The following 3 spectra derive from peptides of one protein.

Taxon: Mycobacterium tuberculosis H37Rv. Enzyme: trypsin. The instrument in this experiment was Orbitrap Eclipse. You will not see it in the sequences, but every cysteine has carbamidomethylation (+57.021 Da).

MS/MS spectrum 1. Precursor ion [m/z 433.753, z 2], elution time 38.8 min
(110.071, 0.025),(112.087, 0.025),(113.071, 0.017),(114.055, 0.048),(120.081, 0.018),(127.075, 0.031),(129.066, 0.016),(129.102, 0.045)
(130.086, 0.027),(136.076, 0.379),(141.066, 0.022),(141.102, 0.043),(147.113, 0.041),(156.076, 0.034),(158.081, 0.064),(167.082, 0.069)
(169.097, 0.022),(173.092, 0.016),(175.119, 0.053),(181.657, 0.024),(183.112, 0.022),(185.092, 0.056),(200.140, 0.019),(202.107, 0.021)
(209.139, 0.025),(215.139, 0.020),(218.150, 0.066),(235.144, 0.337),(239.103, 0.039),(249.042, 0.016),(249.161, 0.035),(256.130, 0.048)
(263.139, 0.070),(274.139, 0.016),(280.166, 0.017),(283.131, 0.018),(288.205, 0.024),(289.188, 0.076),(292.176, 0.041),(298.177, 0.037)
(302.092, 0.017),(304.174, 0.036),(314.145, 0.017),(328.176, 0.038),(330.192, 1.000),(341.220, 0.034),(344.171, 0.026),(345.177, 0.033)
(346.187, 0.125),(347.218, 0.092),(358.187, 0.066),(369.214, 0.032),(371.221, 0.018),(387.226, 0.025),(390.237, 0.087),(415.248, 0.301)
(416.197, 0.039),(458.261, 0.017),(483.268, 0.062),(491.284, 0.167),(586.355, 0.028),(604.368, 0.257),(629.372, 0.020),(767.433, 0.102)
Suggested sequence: VYITTAAK (confident)
Peak assignments: y_1 147.113, y_2 218.150, y_3 289.188, y_4 390.237, y_5 491.284, y_6 604.368, y_7 767.433, b_2 263.139, y_1-H2O 129.102, y_1-NH3 130.086, y_2-H2O 200.140, y_6-H2O 586.355, a_2 235.144, TTA-H2O internal 256.130, TTA internal 274.139, TTAA internal 345.177, ITTA internal 387.226, immonium Y 136.076

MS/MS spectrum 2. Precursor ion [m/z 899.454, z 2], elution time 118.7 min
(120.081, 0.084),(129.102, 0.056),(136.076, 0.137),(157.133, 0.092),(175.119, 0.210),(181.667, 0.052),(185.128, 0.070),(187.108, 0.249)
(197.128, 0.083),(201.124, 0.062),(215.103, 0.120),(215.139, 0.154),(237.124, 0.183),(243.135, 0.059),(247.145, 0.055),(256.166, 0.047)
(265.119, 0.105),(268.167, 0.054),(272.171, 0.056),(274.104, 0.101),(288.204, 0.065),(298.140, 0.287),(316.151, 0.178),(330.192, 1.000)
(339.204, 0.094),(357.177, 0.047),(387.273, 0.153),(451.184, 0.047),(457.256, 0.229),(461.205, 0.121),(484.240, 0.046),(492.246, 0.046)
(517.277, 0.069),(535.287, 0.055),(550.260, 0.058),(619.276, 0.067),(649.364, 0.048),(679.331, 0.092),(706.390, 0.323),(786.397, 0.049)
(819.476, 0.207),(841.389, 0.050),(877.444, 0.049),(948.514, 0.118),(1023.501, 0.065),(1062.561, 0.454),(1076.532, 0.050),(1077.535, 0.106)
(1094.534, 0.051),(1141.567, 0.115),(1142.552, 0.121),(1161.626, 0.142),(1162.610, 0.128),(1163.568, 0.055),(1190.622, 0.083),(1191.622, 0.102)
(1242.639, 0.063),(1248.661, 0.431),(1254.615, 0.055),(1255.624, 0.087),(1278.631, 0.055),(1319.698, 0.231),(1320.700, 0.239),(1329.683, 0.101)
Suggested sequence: DVTYASVNEIGFDVLR (confident)
Peak assignments: y_1 175.119, y_2 288.204, y_3 387.273, y_5 649.364, y_6 706.390, y_7 819.476, y_8 948.514, y_9 1062.561, y_10 1161.626, y_11 1248.661, y_12 1319.698, b_2 215.103, b_3 316.151, b_3-H2O 298.140, b_4-H2O 461.205, b_6-H2O 619.276, a_2 187.108, VT internal 201.124, EI-CO internal 215.139, TY-CO internal 237.124, EI internal 243.135, TY internal 265.119, NEI internal 357.177, immonium F 120.081, immonium Y 136.076, y_12 13C 1320.700

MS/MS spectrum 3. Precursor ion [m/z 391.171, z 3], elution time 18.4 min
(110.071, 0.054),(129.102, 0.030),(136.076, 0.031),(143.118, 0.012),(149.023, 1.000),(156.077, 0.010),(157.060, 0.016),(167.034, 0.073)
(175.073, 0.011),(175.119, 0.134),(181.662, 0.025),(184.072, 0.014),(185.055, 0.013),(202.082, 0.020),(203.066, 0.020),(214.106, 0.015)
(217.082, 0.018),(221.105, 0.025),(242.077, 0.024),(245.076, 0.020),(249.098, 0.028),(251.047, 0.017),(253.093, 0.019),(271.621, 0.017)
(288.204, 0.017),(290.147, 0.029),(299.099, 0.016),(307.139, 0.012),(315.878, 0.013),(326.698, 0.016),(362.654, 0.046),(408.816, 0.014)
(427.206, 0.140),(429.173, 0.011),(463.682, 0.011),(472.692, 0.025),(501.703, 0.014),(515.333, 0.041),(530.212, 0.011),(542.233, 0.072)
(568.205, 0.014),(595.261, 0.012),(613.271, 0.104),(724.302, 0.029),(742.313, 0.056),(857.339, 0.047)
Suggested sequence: LGGSDEADHDR (confident)
Peak assignments: y_1 175.119, y_2 290.147, y_3 427.206, y_3++ 214.106, y_4 542.233, y_4++ 271.621, y_5 613.271, y_5++ 307.139, y_6 742.313, y_7 857.339, y_7++ 429.173, y_8++ 472.692, y_5-H2O 595.261, y_6-H2O 724.302, y_6-H2O++ 362.654, y_8-H2O++ 463.682, a_2 143.118, GGS-H2O internal 184.072, GGS internal 202.082, immonium H 110.071

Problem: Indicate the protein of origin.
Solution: Protein translocase subunit SecA 2 (secA2, P9WGP3).

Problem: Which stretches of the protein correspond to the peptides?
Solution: DVTYASVNEIGFDVLR (210-225), VYITTAAK (450-457), LGGSDEADHDR (538-548).

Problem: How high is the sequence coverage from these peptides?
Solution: The peptides include 35 of the 808 residues of the protein (4%).